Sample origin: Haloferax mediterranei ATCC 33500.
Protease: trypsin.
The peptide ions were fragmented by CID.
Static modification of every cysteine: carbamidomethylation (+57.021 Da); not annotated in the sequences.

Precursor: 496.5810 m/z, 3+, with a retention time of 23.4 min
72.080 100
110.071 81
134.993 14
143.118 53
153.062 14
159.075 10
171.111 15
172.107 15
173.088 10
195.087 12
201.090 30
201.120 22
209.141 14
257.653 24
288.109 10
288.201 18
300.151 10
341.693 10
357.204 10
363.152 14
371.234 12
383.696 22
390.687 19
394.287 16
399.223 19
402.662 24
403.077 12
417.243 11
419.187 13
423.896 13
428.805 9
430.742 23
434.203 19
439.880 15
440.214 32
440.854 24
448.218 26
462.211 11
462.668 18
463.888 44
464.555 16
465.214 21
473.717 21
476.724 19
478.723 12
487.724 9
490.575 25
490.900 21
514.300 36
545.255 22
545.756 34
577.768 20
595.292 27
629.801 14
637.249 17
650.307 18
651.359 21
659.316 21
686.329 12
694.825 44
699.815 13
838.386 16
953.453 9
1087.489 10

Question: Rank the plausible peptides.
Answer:
  VAEVHGEDHPELR (0.99)

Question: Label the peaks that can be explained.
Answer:
m/z 288.201: y2
m/z 417.243: y3
m/z 514.300: y4
m/z 257.653: y4²⁺
m/z 651.359: y5
m/z 383.696: y6²⁺
m/z 448.218: y7²⁺
m/z 476.724: y8²⁺
m/z 545.255: y9²⁺
m/z 659.316: y11²⁺
m/z 694.825: y12²⁺
m/z 171.111: b2
m/z 300.151: b3
m/z 399.223: b4
m/z 419.187: b8²⁺
m/z 487.724: b9²⁺
m/z 650.307: y11-H2O²⁺
m/z 686.329: y12-NH3²⁺
m/z 478.723: b9-H2O²⁺
m/z 143.118: a2
m/z 490.575: precursor-H2O³⁺
m/z 490.900: precursor-NH3³⁺
m/z 195.087: int. HG
m/z 72.080: Imm-V
m/z 110.071: Imm-H

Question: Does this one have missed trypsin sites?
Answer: None were missed.

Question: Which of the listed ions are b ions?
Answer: b2, b3, b4, b8 and b9.